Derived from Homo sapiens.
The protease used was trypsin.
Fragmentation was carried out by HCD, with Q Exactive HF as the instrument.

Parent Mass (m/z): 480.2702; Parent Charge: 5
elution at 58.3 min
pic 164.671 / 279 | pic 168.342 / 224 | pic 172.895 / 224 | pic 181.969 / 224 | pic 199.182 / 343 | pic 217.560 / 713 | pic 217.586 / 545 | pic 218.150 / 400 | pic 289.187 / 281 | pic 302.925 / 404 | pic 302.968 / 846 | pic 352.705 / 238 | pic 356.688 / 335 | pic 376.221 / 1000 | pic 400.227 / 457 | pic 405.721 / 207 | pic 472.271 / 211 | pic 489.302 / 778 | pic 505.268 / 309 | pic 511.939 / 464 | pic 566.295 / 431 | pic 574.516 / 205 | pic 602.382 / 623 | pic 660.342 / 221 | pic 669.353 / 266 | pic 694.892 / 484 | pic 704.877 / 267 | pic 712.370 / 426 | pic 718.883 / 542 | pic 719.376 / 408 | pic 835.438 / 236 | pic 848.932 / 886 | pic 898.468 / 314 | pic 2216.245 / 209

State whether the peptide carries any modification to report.
Modifications to report: none.

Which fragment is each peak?
218.15: y2
289.19: y3
376.22: y4
489.30: y5
602.38: y6
694.89: y13++
400.23: b3
712.37: b7
356.69: b7++
505.27: b10++
669.35: b13++
718.88: b14++
511.94: b15+++
848.93: b16++
566.30: b16+++
898.47: b17++
472.27: y5-NH3
660.34: b13-H2O++

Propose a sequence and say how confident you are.
KRDPGSAPSLGDRVPYVIISAAK
P(correct): 99%

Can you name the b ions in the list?
b3, b7, b10, b13, b14, b15, b16 and b17.